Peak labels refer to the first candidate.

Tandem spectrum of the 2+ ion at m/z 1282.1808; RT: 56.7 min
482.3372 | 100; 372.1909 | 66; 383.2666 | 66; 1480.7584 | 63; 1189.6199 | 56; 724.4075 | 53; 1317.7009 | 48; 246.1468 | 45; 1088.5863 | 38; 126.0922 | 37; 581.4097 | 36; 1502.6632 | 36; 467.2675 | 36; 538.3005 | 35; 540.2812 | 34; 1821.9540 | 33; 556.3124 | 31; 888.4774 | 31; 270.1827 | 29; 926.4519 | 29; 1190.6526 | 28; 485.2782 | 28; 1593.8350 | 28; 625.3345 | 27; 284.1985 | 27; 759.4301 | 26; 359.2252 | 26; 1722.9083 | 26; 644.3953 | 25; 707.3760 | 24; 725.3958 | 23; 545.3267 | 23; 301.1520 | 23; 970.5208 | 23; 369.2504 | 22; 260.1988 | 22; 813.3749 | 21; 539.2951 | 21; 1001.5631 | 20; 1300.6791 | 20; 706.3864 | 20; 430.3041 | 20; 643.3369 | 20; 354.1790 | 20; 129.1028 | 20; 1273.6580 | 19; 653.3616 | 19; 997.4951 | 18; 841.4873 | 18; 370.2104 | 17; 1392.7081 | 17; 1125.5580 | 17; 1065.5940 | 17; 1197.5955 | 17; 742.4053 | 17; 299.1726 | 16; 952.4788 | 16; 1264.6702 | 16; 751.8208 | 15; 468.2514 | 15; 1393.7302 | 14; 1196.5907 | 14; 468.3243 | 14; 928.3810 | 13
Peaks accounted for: y2 at 260.1988, y4 at 430.3041, y5 at 545.3267, y6 at 644.3953, y7 at 759.4301, y8 at 888.4774, y9 at 1001.5631, y10 at 1088.5863, y11 at 1189.6199, y12 at 1317.7009, y13 at 1480.7584, y14 at 1593.8350, y15 at 1722.9083, y16 at 1821.9540, b3 at 301.1520, b4 at 372.1909, b5 at 485.2782, b6 at 556.3124, b7 at 643.3369, b8 at 742.4053, b9 at 841.4873, b10 at 970.5208, y1-H2O at 129.1028, y12-NH3 at 1300.6791, b4-H2O at 354.1790, b5-H2O at 467.2675, b5-NH3 at 468.2514, b6-H2O at 538.3005, b7-H2O at 625.3345, b8-H2O at 724.4075, b8-NH3 at 725.3958, b11-H2O at 1065.5940, parent-NH3^2+ at 1273.6580, int. AVL at 284.1985, int. NAL at 299.1726, int. NALA at 370.2104
Peptide: SVNALASVVELYQTSLEDVDAVLK
Reliability: confident, 99%
Modifications: none
Intensity explained: 57%
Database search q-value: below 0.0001
Neutral mass: 2562.347 Da
Order taken from the database: S1-N3, A21-V22, L23-K24

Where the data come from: Species listed for the study: Nitratidesulfovibrio vulgaris str. Hildenborough and Methanococcus maripaludis S2. Recorded for this sample: material: whole cells; medium: CCMA medium, anaerobic, 37 °C; time: stationary phase. The proteins were cleaved with trypsin. Mass spectrometer Orbitrap Exploris 480, fragmentation HCD.